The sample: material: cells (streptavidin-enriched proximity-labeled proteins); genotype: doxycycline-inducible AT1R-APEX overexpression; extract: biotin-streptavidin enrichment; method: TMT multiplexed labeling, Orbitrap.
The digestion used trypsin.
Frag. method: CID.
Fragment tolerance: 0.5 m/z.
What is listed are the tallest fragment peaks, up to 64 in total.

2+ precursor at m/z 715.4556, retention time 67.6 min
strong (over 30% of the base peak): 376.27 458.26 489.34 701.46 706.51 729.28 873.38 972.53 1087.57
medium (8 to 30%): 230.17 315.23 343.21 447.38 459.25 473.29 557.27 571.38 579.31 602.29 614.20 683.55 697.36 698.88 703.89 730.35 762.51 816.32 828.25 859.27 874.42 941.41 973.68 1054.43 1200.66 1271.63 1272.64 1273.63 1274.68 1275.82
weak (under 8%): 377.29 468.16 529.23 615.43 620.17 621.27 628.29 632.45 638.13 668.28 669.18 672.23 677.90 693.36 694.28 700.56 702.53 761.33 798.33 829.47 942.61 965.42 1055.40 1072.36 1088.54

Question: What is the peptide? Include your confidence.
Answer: (+229.16)-IDVGDVILK(+229.16)
Assignment confidence: very strong, 99%

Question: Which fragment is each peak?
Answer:
* 315.23 = a1
* 343.21 = b1
* 376.27 = y1
* 377.29 = y1 iso1
* 458.26 = b2
* 459.25 = b2 iso1
* 489.34 = y2
* 529.23 = a3
* 557.27 = b3
* 602.29 = y3
* 614.20 = b4
* 701.46 = y4
* 702.53 = y4 iso1
* 706.51 = parent-H2O++
* 729.28 = b5
* 730.35 = b5 iso1
* 798.33 = y5-H2O
* 816.32 = y5
* 828.25 = b6
* 873.38 = y6
* 874.42 = y6 iso1
* 941.41 = b7
* 942.61 = b7 iso1
* 972.53 = y7
* 973.68 = y7 iso1
* 1054.43 = b8
* 1055.40 = b8 iso1
* 1087.57 = y8
* 1088.54 = y8 iso1

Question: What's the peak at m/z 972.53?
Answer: It is y7 at m/z 972.53: the last 7 residues (VGDVILK), charge 1+.

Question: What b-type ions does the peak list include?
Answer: b1, b2, b3, b4, b5, b6, b7 and b8.

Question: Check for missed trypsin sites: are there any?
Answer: None.